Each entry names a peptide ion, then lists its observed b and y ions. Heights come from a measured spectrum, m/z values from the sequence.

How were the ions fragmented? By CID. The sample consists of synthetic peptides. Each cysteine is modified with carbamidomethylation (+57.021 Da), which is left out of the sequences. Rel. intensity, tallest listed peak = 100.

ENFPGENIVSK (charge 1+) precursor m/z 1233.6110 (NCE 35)
391.16:1.0 = b3+
446.30:4.0 = y4+
545.24:4.0 = b5+
560.34:23.0 = y5+
674.28:2.0 = b6+
689.38:4.0 = y6+
746.40:5.0 = y7+
788.32:4.0 = b7+
843.46:100.0 = y8+
901.41:19.0 = b8+
990.53:39.0 = y9+
1000.47:21.0 = b9+
1087.51:12.0 = b10+
1104.57:19.0 = y10+

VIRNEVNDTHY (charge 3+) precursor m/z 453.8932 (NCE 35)
182.08:3.6 = y1+
185.13:7.1 = b3++
213.16:4.8 = b2+
325.13:14.3 = y5++
356.21:44.0 = b6++
369.26:2.4 = b3+
374.67:4.8 = y6++
413.23:9.5 = b7++
420.19:9.5 = y3+
439.19:1.2 = y7++
470.75:4.8 = b8++
483.30:2.4 = b4+
535.21:15.5 = y4+
574.26:53.6 = y9++
589.80:4.8 = b10++
612.35:33.3 = b5+
630.80:14.3 = y10++
649.26:100.0 = y5+
711.41:9.5 = b6+
748.33:2.4 = y6+

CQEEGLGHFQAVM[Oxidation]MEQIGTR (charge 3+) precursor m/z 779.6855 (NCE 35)
276.17:12.5 = y2+
287.67:3.1 = y5++
289.10:9.4 = b2+
333.19:21.9 = y3+
418.14:15.6 = b3+
446.27:25.0 = y4+
456.19:15.6 = b8++
491.23:15.6 = y8++
529.72:15.6 = b9++
540.76:25.0 = y9++
547.18:15.6 = b4+
574.33:31.2 = y5+
576.28:15.6 = y10++
593.75:21.9 = b10++
604.20:18.8 = b5+
629.27:40.6 = b11++
640.31:25.0 = y11++
678.80:84.4 = b12++
703.37:84.4 = y6+
717.29:18.8 = b6+
752.32:100.0 = b13++
810.88:43.8 = y14++
817.84:25.0 = b14++
834.41:53.1 = y7+
867.43:18.8 = y15++
882.36:28.1 = b15++
895.94:50.0 = y16++
911.37:12.5 = b8+
946.39:25.0 = b16++
960.46:65.6 = y17++
981.45:75.0 = y8+
1002.93:53.1 = b17++
1024.98:96.9 = y18++
1031.44:37.5 = b18++
1058.44:9.4 = b9+
1080.52:37.5 = y9+
1081.97:21.9 = b19++
1089.01:3.1 = y19++
1151.55:31.2 = y10+
1186.49:15.6 = b10+
1257.53:12.5 = b11+
1279.61:9.4 = y11+
1356.60:15.6 = b12+

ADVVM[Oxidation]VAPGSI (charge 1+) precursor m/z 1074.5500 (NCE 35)
373.21:9.0 = y4+
444.25:4.0 = y5+
532.24:6.0 = b5+
631.31:13.0 = b6+
690.35:7.0 = y7+
702.35:100.0 = b7+
799.40:4.0 = b8+
856.42:6.0 = b9+
943.46:33.0 = b10+

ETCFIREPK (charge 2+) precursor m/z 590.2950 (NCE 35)
244.17:54.2 = y2+
373.21:12.5 = y3+
391.13:8.3 = b3+
475.25:37.5 = y7++
525.77:70.8 = y8++
529.31:29.2 = y4+
538.20:4.2 = b4+
642.39:16.7 = y5+
789.46:29.2 = y6+
807.38:8.3 = b6+
936.42:100.0 = b7+
949.49:16.7 = y7+
1033.48:12.5 = b8+

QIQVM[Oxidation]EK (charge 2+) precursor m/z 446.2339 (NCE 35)
147.11:6.7 = y1+
242.15:6.7 = b2+
276.16:13.3 = y2+
325.66:33.3 = y5++
423.19:100.0 = y3+
522.26:66.7 = y4+
616.31:6.7 = b5+
650.32:33.3 = y5+
745.35:6.7 = b6+

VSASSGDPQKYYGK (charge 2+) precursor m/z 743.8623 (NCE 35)
345.18:3.0 = b4+
367.20:14.0 = y3+
442.24:3.0 = y7++
479.24:1.0 = b10++
499.75:2.0 = y8++
528.26:2.0 = y9++
530.26:16.0 = y4+
560.77:1.0 = b11++
571.78:6.0 = y10++
604.26:25.0 = b7+
615.29:22.0 = y11++
642.30:3.0 = b12++
650.81:39.0 = y12++
658.36:6.0 = y5+
670.81:3.0 = b13++
694.33:33.0 = y13++
786.41:1.0 = y6+
829.37:3.0 = b9+
883.47:100.0 = y7+
957.46:6.0 = b10+
998.49:6.0 = y8+
1055.52:15.0 = y9+
1120.53:16.0 = b11+
1142.55:14.0 = y10+
1229.58:8.0 = y11+
1283.59:19.0 = b12+
1300.62:3.0 = y12+
1340.61:6.0 = b13+

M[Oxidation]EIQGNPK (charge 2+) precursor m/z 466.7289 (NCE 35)
244.17:26.9 = y2+
272.15:3.0 = y5++
277.09:40.3 = b2+
328.69:9.0 = y6++
358.21:10.4 = y3+
390.17:91.1 = b3+
415.23:73.1 = y4+
518.23:19.4 = b4+
543.29:100.0 = y5+
575.25:11.9 = b5+
656.37:92.5 = y6+
689.29:26.9 = b6+
785.42:10.4 = y7+
786.35:7.5 = b7+